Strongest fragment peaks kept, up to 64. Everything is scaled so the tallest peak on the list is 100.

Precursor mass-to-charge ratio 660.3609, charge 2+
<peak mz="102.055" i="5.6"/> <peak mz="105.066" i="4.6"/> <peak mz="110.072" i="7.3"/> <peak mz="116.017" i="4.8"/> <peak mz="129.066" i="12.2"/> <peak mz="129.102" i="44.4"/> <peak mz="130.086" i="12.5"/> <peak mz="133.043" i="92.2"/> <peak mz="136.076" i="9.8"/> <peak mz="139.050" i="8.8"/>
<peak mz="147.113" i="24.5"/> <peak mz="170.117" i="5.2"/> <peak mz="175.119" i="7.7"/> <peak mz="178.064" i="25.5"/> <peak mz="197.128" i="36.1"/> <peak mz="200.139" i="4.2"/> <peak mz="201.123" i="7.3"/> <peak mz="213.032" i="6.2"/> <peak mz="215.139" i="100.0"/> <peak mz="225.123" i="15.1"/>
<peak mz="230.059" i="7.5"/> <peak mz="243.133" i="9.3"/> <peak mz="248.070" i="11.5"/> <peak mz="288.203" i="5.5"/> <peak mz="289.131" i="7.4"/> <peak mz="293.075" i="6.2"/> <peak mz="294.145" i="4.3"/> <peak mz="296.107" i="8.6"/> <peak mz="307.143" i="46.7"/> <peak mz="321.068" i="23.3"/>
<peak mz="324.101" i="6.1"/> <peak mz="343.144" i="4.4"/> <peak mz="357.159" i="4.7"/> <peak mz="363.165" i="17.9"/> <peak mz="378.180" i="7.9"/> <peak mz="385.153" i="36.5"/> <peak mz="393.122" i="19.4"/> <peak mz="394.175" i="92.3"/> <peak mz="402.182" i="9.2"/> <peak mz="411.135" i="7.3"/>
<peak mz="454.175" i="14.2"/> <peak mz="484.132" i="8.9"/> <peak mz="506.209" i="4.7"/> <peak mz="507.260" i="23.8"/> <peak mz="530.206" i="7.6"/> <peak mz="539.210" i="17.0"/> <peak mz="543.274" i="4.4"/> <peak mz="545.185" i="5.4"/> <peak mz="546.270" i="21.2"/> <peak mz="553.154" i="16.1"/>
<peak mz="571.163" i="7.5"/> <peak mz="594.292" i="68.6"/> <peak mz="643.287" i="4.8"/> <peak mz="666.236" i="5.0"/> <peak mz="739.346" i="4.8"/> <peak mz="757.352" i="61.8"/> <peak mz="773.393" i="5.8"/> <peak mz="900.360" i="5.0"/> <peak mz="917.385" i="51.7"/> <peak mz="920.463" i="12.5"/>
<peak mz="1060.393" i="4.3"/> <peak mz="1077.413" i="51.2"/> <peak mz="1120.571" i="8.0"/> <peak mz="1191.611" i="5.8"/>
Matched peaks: 129.102 (y1-H2O+), 130.086 (y1-NH3+), 133.043 (imm(C(cam))), 147.113 (y1+), 200.139 (b2+), 289.131 (y2-H2O+), 307.143 (y2+), 378.180 (y3+), 546.270 (y5+), 643.287 (y6-NH3+), 773.393 (y7+), 920.463 (y8+), 1120.571 (y10+), 1191.611 (y11+)
Interpretation: KATVFLNPAAC(cam)K
Conf.: probable
Modified residues: carbamidomethylation on C11; Calculated monoisotopic mass: 1318.7067 Da; Matched intensity: 25%; Bond coverage: 8 of 11; Protein's organism: Mus musculus
Likely also present: EIC(cam)C(cam)YSISC(cam)K, 2+, precursor 660.28. Ions: 243.133 (b2+), 394.175 (y3+), 507.260 (y4+), 594.292 (y5+), 757.352 (y6+), 917.385 (y7+), 1077.413 (y8+)

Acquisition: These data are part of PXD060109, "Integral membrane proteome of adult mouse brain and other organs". organism=Mus musculus. The sample: genotype: wild type; material: spleen; extract: integral membrane fraction (carbonate-extracted); time: adult. Digestion of the proteins employed trypsin.